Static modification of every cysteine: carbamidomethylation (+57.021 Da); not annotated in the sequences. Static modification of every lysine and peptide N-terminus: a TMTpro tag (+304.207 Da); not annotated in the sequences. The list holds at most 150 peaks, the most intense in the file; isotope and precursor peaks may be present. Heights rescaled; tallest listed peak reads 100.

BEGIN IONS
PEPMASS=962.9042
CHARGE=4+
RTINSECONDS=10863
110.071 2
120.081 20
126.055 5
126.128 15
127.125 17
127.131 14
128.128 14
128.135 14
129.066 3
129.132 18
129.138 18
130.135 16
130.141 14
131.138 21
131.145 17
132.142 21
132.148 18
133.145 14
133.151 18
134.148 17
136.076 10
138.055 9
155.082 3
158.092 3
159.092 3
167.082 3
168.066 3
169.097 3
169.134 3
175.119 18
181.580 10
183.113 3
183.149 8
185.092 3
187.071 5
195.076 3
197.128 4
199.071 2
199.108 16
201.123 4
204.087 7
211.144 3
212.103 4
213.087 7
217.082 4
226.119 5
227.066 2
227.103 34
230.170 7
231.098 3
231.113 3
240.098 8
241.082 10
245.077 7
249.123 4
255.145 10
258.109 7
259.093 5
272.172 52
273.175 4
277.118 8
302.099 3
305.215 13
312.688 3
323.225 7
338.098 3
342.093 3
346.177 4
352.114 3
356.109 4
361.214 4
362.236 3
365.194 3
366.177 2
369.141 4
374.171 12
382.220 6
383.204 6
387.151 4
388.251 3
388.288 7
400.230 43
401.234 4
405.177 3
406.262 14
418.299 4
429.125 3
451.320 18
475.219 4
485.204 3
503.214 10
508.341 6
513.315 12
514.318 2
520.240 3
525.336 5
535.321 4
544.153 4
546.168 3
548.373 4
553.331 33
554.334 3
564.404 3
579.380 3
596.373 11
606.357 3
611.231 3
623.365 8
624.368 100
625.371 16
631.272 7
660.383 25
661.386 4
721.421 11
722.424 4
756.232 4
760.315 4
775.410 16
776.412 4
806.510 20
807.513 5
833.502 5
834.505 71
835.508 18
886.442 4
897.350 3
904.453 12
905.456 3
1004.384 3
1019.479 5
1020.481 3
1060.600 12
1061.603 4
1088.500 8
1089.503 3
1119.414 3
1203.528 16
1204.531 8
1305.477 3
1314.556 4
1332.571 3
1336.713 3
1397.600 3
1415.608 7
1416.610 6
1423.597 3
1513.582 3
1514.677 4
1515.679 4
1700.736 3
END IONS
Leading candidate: TFAPLPEFEQEEDDGEVT(+79.97)EDS(+79.97)DEDFIQPR, 99%
Molecular formula: C154[13C]7H237N35[15N]2O68P2
Precursor error: +0.0 ppm
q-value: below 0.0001
Measured neutral mass: 3847.588 Da
Order not fixed by the main ion series: P6-E7, F8-E9, Q10-S21
Peak identities: 120.081 -> F immonium; 126.128 -> reporter; 127.125 -> reporter; 127.131 -> reporter; 128.128 -> reporter; 128.135 -> reporter; 129.132 -> reporter; 129.138 -> reporter; 130.135 -> reporter; 130.141 -> reporter; 131.138 -> reporter; 131.145 -> reporter; 132.142 -> reporter; 132.148 -> reporter; 133.145 -> reporter; 133.151 -> reporter; 134.148 -> reporter; 158.092 -> y1-NH3; 169.097 -> int. AP; 175.119 -> y1; 183.149 -> int. PL-CO; 187.071 -> int. GE; 199.108 -> int. PE-CO; 211.144 -> int. PL; 217.082 -> int. ED-CO; 226.119 -> int. QP; 227.066 -> int. ED-H2O; 227.103 -> int. PE; 231.098 -> int. EE-CO; 240.098 -> int. EQ-H2O; 241.082 -> int. EE-H2O; 245.077 -> int. ED; 249.123 -> int. EF-CO; 255.145 -> y2-NH3; 258.109 -> int. EQ; 259.093 -> int. EE; 272.172 -> y2; 273.175 -> y2 isotope; 277.118 -> int. EF; 302.099 -> int. DGE; 305.215 -> tag ion; 369.141 -> int. EQE-H2O; 374.171 -> int. PEF; 382.220 -> y3-H2O; 383.204 -> y3-NH3; 387.151 -> int. EQE; 400.230 -> y3; 401.234 -> y3 isotope; 405.177 -> int. FEQ; 406.262 -> b1; 503.214 -> int. PEFE; 513.315 -> y4; 514.318 -> y4 isotope; 525.336 -> a2; 535.321 -> b2-H2O; 553.331 -> b2; 554.334 -> b2 isotope; 596.373 -> a3; 606.357 -> b3-H2O; 624.368 -> b3; 625.371 -> b3 isotope; 631.272 -> int. PEFEQ; 660.383 -> y5; 661.386 -> y5 isotope; 721.421 -> b4; 722.424 -> b4 isotope; 760.315 -> int. PEFEQE; 775.410 -> y6; 776.412 -> y6 isotope; 806.510 -> a5; 807.513 -> a5 isotope; 834.505 -> b5; 835.508 -> b5 isotope; 886.442 -> y7-H2O; 904.453 -> y7; 905.456 -> y7 isotope; 1019.479 -> y8; 1020.481 -> y8 isotope; 1060.600 -> b7; 1061.603 -> b7 isotope; 1088.500 -> y9-H3PO4; 1089.503 -> y9-H3PO4 isotope; 1203.528 -> y10-H3PO4; 1204.531 -> y10-H3PO4 isotope; 1332.571 -> y11-H3PO4; 1336.713 -> b9; 1513.582 -> y12-H3PO4

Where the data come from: Sampled organism(s): Homo sapiens. Sample details: material: cortical organoids. Peptides were generated by digestion with trypsin. The peptide ions were fragmented by HCD; the mass spectrometer was Orbitrap Fusion Lumos.